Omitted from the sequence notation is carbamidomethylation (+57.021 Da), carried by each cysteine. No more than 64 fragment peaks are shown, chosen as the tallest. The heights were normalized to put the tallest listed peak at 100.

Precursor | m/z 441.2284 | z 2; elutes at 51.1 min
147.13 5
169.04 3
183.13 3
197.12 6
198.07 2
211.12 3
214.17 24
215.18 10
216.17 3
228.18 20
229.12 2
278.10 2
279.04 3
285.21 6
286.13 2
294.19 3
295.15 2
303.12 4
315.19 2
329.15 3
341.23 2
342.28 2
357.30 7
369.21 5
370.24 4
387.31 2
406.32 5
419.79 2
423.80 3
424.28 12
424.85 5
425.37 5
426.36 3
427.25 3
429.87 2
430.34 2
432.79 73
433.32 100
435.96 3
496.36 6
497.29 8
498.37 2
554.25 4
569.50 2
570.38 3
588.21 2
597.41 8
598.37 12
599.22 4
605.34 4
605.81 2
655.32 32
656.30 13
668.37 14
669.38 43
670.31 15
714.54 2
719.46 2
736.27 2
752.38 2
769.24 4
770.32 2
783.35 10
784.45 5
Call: VNATAMFK
Confidence: firm
PTMs: none | Chemical formula: C39H64N10O11S | Calculated monoisotopic mass: 880.4477 Da | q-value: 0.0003 | Taxon: Prymnesium parvum | Observed mass: 880.442 Da | Stretches of unproven order: V1-N2, A5-M6
Peak assignments:
147.13 5 y(1)
169.04 3 unassigned
183.13 3 unassigned
197.12 6 b(2)-NH3
198.07 2 unassigned
211.12 3 unassigned
214.17 24 b(2)
215.18 10 unassigned
216.17 3 unassigned
228.18 20 unassigned
229.12 2 unassigned
278.10 2 unassigned
279.04 3 unassigned
285.21 6 b(3)
286.13 2 unassigned
294.19 3 y(2)
295.15 2 unassigned
303.12 4 unassigned
315.19 2 unassigned
329.15 3 unassigned
341.23 2 unassigned
342.28 2 unassigned
357.30 7 unassigned
369.21 5 b(4)-NH3
370.24 4 unassigned
387.31 2 unassigned
406.32 5 unassigned
419.79 2 unassigned
423.80 3 unassigned
424.28 12 unassigned
424.85 5 unassigned
425.37 5 unassigned
426.36 3 unassigned
427.25 3 unassigned
429.87 2 unassigned
430.34 2 unassigned
432.79 73 unassigned
433.32 100 unassigned
435.96 3 unassigned
496.36 6 y(4)
497.29 8 unassigned
498.37 2 unassigned
554.25 4 unassigned
569.50 2 unassigned
570.38 3 b(6)-H2O
588.21 2 unassigned
597.41 8 y(5)
598.37 12 unassigned
599.22 4 unassigned
605.34 4 unassigned
605.81 2 unassigned
655.32 32 unassigned
656.30 13 unassigned
668.37 14 y(6)
669.38 43 unassigned
670.31 15 unassigned
714.54 2 unassigned
719.46 2 unassigned
736.27 2 unassigned
752.38 2 unassigned
769.24 4 unassigned
770.32 2 unassigned
783.35 10 unassigned
784.45 5 unassigned

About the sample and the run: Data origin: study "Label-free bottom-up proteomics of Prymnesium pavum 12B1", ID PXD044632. Source organism: Prymnesium parvum. Sample conditions: strain: 12B1; material: lyophilized cell pellet; extract: tryptic peptides (urea/SDS lysate). Enzyme used for proteolysis: trypsin. Setup: Orbitrap Fusion, CID. Fragment m/z values are accurate only to about 0.5.